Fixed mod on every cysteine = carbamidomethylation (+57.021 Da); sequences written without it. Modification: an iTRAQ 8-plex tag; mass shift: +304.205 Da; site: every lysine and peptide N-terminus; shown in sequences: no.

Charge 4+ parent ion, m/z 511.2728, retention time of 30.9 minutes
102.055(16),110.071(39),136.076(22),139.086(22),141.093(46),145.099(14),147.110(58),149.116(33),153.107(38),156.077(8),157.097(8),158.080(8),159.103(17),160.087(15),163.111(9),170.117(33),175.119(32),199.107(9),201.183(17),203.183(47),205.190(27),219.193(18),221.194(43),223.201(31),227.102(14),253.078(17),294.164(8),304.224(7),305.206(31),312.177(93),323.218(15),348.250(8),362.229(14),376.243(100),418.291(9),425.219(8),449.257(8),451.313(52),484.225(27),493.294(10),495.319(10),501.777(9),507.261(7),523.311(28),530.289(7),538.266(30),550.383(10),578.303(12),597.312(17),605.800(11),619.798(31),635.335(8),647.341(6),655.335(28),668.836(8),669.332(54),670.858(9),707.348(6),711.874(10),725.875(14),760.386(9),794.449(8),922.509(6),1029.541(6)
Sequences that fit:
- AFPEYAHQEDVK, probability 99%
Modifications: only the fixed ones | Calculated monoisotopic mass: 2041.0730 Da | Error: -5.3 ppm | Bond coverage: 9 of 11 | Precursor neutral mass: 2041.062 Da | Specificity: one end was not made by the enzyme | Stretches of unproven order: Y5-A6, E9-D10
Peak assignments: y1 = 451.313, y2 = 550.383, y4 = 794.449, y5 = 922.509, y6++ = 530.289, y8++ = 647.341, y9++ = 711.874, y10++ = 760.386, y10+++ = 507.261, b1 = 376.243, b2 = 523.311, a1 = 348.250, a2 = 495.319, imm(E) = 102.055, imm(H) = 110.071, imm(Y) = 136.076

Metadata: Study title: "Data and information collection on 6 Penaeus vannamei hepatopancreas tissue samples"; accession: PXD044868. Organism(s): Penaeus vannamei. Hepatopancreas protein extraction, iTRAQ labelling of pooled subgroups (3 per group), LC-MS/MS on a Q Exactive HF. Recorded for this sample: material: hepatopancreas; treatment: white spot syndrome virus infection; time: 12 h post infection. The protease used was trypsin. The data come from Q Exactive HF.